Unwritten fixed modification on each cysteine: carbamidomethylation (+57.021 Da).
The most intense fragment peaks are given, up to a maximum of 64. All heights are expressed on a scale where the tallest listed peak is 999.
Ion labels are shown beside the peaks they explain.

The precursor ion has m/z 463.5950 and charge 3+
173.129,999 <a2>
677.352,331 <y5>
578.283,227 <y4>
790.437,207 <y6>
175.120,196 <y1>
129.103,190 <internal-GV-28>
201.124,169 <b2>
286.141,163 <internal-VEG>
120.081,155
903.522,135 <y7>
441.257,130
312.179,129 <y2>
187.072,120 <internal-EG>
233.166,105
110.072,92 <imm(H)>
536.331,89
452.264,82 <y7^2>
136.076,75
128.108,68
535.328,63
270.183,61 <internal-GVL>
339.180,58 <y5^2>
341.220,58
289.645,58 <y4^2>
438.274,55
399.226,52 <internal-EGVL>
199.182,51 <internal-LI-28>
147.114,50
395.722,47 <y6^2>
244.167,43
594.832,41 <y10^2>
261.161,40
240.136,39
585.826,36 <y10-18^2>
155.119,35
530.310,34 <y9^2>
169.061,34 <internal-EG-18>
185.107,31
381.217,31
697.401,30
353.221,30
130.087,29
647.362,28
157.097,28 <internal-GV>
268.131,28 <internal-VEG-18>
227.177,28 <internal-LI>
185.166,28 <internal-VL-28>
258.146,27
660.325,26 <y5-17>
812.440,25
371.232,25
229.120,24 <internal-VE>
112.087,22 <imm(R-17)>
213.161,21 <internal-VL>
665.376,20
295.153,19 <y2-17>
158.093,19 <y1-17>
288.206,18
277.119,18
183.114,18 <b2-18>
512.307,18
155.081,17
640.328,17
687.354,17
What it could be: {"TVEGVLIVHEHR": "99%"}
Modified residues: none
Chemical formula: C61H101N19O18
Theoretical neutral mass: 1387.7572 Da
Mass error: +4.3 ppm
Backbone bonds with an ion: 8 of 11
Species: Homo sapiens

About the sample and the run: Material from Homo sapiens was analysed. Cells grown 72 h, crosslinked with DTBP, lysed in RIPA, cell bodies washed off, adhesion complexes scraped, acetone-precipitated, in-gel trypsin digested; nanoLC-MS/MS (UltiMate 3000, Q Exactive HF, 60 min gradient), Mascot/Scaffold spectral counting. Sample details: material: integrin adhesion complexes from keratinocytes; time: 72 h culture; extract: DTBP-crosslinked integrin adhesion complex isolation, in-gel trypsin digestion. Protein digestion was performed with trypsin. What were the spectra measured on? Q Exactive HF.